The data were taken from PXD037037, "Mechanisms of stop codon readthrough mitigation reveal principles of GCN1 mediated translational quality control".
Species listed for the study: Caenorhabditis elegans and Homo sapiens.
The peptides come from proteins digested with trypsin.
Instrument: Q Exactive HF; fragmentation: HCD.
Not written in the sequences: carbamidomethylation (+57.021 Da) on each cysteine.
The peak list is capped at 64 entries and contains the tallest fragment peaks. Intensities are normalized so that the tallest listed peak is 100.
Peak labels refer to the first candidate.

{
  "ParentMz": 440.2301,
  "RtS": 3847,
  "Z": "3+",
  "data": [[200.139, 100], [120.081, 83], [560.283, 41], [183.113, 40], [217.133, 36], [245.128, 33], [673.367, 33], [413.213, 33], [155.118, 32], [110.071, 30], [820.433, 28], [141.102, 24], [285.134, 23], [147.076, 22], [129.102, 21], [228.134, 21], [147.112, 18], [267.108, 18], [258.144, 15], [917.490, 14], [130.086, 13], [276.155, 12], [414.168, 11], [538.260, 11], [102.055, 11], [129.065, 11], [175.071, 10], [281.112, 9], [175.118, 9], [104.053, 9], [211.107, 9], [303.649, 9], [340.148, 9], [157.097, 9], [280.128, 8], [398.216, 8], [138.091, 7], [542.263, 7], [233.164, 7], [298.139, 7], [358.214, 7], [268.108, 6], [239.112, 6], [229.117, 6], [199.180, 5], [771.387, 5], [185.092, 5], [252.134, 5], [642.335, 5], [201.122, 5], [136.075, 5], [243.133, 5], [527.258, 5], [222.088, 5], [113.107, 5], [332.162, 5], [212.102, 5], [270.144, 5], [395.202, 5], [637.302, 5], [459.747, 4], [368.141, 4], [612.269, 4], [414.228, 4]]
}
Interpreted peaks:
mz,ion
147.112,y1 +K
276.155,y2 +E
413.213,y3 +H
560.283,y4 +F
673.367,y5 +I
820.433,y6 +F
917.490,y7 +P
228.134,b2 +NL
129.102,y1-H2O
130.086,y1-NH3
258.144,y2-H2O
395.202,y3-H2O
211.107,b2-NH3
298.139,b3-NH3
200.139,a2
147.076,internal-SS-CO
157.097,internal-SP-CO
175.071,internal-SS
183.113,internal-LS-H2O
185.092,internal-SP
201.122,internal-LS
217.133,internal-PF-CO
239.112,internal-HE-CO
245.128,internal-PF
267.108,internal-HE
285.134,internal-FH
332.162,internal-SPF
358.214,internal-PFI
398.216,internal-IFH
527.258,internal-IFHE
642.335,internal-PFIFH
771.387,internal-PFIFHE
102.055,Imm-E
110.071,Imm-H
120.081,Imm-F
First choice: NLSSPFIFHEK
ID confidence: 0.99
PTMs: none; Theoretical neutral mass: 1317.6717 Da; Mass error: -2.5 ppm; Intensity explained: 76%; Backbone bonds with an ion: 8 of 10; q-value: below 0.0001; From protein: Cationic amino acid transporter 2 (SLC7A2, P52569); Taxon: Homo sapiens; Order taken from the database: N1-L2